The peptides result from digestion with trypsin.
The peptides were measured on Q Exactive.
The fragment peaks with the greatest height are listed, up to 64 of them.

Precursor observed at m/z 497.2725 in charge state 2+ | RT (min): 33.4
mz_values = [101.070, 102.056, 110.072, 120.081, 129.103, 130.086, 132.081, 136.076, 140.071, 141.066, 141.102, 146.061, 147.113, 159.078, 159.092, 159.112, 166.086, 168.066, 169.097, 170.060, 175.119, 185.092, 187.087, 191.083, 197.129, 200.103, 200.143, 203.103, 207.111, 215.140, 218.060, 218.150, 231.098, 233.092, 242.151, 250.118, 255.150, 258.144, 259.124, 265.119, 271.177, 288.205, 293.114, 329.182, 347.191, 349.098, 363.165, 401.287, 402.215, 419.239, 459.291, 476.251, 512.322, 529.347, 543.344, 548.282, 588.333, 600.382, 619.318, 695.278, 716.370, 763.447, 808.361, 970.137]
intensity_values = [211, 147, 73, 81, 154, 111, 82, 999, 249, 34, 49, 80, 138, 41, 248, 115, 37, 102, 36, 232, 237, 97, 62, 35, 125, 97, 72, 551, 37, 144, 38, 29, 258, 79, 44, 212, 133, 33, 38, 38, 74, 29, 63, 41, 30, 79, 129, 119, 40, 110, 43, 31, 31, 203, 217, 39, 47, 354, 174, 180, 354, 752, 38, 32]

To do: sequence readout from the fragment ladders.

The neutral mass calculated from the precursor m/z 497.2725 and charge 2+ is 992.530 Da.

Stepping through the y ions from the C-terminus, beginning from water plus a proton (19.018):
y1 175.119: +156.101 = R
y2 288.205: +113.086 = L/I
y3 401.287: +113.082 = L/I
y4 529.347: +128.060 = Q
y5 600.382: +71.035 = A
y6 763.447: +163.065 = Y
Step from the final y ion to the whole peptide (MH+): 230.09 = perhaps E + T, or M + V (order unknown)

That gives [230.09]YAQLLR; these steps do not settle the rest. L stands for leucine or isoleucine, which have the same mass.

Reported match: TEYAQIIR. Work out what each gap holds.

- TE: calculated 230.090, observed 230.09
Its calculated mass is 992.529 Da, and the precursor gives 992.530.

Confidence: very high
Peak assignments: imm. Q at 101.070 | imm. E at 102.056 | imm. Y at 136.076 | y1 at 175.119 | internal-AQ at 200.103 | a2 at 203.103 | b2 at 231.098 | internal-QI at 242.151 | internal-EY-CO at 265.119 | y2-NH3 at 271.177 | y2 at 288.205 | internal-EY at 293.114 | internal-YAQ at 363.165 | y3 at 401.287 | internal-YAQI at 476.251 | y4-NH3 at 512.322 | y4 at 529.347 | y5 at 600.382 | y6 at 763.447
Likely also present: NYPAEPFR [z=2] - y3 at 419.239 | y4 at 548.282 | y5 at 619.318 | y6 at 716.370